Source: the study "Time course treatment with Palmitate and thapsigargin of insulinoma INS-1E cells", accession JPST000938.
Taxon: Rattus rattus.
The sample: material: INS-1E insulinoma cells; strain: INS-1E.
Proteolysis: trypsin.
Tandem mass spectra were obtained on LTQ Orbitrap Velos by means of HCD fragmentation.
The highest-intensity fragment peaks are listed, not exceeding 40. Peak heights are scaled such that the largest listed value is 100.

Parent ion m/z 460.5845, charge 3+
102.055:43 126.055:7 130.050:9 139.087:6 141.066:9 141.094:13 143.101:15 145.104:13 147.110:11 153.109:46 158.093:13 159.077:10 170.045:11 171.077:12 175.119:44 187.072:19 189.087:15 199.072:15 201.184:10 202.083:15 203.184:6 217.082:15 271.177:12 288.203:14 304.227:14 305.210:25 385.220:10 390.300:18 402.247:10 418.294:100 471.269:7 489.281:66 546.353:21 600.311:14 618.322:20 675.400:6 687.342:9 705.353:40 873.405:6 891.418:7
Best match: (itraq8)-LAGESESNLR 99%
Calculated mass: 1378.7359 Da
Mass error: -3.1 ppm
Share of listed intensity explained: 76%
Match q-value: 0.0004
Observed mass: 1378.732 Da
Fragment ions:
102.055 43 imm E
126.055 7 ?
130.050 9 ?
139.087 6 ?
141.066 9 ?
141.094 13 ?
143.101 15 ?
145.104 13 ?
147.110 11 ?
153.109 46 ?
158.093 13 y1-NH3
159.077 10 internal GE-CO
170.045 11 ?
171.077 12 ?
175.119 44 y1
187.072 19 internal GE
189.087 15 internal ES-CO
199.072 15 internal ES-H2O
201.184 10 ?
202.083 15 internal SN
203.184 6 ?
217.082 15 internal ES
271.177 12 y2-NH3
288.203 14 y2
304.227 14 ?
305.210 25 cleaved tag
385.220 10 y3-NH3
390.300 18 a1
402.247 10 y3
418.294 100 b1
471.269 7 y4-H2O
489.281 66 y4
546.353 21 b3
600.311 14 y5-H2O
618.322 20 y5
675.400 6 b4
687.342 9 y6-H2O
705.353 40 y6
873.405 6 y8-H2O
891.418 7 y8